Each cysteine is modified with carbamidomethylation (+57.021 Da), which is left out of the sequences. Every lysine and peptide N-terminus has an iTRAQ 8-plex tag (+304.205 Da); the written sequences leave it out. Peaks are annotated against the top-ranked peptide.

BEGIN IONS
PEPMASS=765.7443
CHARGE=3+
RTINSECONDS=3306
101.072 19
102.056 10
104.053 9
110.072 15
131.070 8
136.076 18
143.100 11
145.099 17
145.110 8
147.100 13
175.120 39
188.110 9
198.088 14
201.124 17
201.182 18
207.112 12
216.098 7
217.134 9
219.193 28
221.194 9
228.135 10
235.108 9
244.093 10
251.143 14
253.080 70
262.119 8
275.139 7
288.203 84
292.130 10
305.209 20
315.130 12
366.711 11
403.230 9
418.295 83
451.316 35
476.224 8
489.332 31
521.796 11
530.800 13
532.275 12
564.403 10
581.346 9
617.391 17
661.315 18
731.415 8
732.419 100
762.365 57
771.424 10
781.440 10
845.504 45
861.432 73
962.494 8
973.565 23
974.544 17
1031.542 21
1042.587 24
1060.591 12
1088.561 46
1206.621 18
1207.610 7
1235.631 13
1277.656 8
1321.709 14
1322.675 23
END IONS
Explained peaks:
101.072: Q immonium
102.056: E immonium
175.120: y1
198.088: internal-QS-H2O
201.124: internal-VT
207.112: internal-SF-CO
216.098: internal-QS
228.135: internal-GGI
235.108: internal-SF
244.093: internal-QD
262.119: internal-FGG
288.203: y2
292.130: internal-SFG
315.130: internal-AQD
403.230: y3
418.295: b1
489.332: b2
532.275: y4
617.391: b3
661.315: y5
732.419: b4
762.365: y6
845.504: b5
861.432: y7
973.565: b6
1031.542: y9
1042.587: b7-H2O
1060.591: b7
1088.561: y10
1235.631: y11
1321.709: b10
1322.675: y12
Proposed peptides:
1. LAQDIQSFGGIVTEEDLR [99%]
Modified residues: only the fixed ones
Mass error: +2.2 ppm
Explained intensity: 65%
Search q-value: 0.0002
Order not fixed by the main ion series: none

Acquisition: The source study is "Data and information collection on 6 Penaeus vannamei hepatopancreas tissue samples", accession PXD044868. The biological source of the sample is Penaeus vannamei. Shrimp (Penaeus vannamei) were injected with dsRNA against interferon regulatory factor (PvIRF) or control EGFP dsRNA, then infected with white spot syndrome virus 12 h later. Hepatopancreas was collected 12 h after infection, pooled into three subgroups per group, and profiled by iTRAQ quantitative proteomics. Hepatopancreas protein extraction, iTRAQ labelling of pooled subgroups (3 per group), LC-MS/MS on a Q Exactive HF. Sample details: material: hepatopancreas; treatment: white spot syndrome virus infection; time: 12 h post infection. The protease here was trypsin. Which instrument? Q Exactive HF.